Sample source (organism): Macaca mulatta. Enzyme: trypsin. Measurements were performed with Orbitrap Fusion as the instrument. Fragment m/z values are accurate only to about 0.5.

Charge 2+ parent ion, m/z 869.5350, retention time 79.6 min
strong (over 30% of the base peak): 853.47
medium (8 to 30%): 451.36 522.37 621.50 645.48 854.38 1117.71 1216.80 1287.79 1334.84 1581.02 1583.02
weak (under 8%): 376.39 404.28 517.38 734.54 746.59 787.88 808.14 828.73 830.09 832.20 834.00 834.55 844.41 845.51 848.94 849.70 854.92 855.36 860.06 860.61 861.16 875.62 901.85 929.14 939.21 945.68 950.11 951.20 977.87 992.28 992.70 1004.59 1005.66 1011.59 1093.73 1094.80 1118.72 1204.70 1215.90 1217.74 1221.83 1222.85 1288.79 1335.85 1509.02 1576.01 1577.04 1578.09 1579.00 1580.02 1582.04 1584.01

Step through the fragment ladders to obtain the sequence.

For precursor m/z 869.5350 and charge 2+: neutral mass 1737.055 Da.

y series, C-terminal end first, starting from the mass of water plus a proton (19.018):
y1 451.36: +432.34 = K(+304.21)
y2 522.37: +71.01 = A
y3 621.50: +99.13 = V
y4 734.54: +113.04 = L/I
y6 992.70: +258.16 = a gap consistent with E + E
y7 1093.73: +101.03 = T
y8 1221.83: +128.10 = Q
y9 1334.84: +113.01 = L/I
Last y ion to MH+: 403.22 = V with the terminal +304.21

We read the b series from the N-terminus, starting from a proton (1.007):
b1 404.28: +403.27 = V with the terminal +304.21
b2 517.38: +113.10 = L/I
b3 645.48: +128.10 = Q
b5 875.62: +230.14 = a gap that could be D + D, or E + T, or M + V
b6 1004.59: +128.97 = E
b7 1117.71: +113.12 = L/I
b8 1216.80: +99.09 = V
b9 1287.79: +70.99 = A
Beyond the last b ion, up to the whole peptide (MH+, less water): 432.26 = K(+304.21)

From b 875.62, y 992.70 and the neutral mass: 129.25 = E

[TMTpro]-VLQTEELVAK[TMTpro] is the matched peptide, and its calculated mass is 1737.053 Da. Note that the steps do not separate L from I.

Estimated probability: 99%
Peak identities: 1216.80 b(8) | 522.37 y(2) | 1334.84 y(9) | 1287.79 b(9) | 1117.71 b(7) | 451.36 y(1) | 621.50 y(3) | 645.48 b(3) | 1004.59 b(6) | 1093.73 y(7) | 734.54 y(4) | 404.28 b(1) | 1221.83 y(8) | 1217.74 b(8) isotope | 517.38 b(2) | 860.61 prec-H2O²⁺ | 1335.85 y(9) isotope | 845.51 y(5)-H2O | 1288.79 b(9) isotope | 1118.72 b(7) isotope | 875.62 b(5) | 992.70 y(6) | 1005.66 b(6) isotope | 1222.85 y(8) isotope | 1094.80 y(7) isotope